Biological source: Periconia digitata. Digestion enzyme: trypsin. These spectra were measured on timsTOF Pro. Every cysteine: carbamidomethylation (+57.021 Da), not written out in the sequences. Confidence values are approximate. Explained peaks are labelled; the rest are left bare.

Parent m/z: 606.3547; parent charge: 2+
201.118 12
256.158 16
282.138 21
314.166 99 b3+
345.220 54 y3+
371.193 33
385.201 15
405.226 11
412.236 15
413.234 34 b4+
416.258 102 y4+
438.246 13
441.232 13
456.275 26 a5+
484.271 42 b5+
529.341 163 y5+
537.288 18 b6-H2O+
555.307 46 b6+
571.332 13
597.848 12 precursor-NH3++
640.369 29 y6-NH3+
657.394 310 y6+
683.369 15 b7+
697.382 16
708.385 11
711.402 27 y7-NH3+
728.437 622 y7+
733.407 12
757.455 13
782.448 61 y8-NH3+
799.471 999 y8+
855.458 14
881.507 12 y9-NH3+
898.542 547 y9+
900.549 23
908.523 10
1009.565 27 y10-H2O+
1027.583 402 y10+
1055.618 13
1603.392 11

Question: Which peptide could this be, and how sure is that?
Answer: ALEVAAQLAGLR
Reliability: near certain, 99%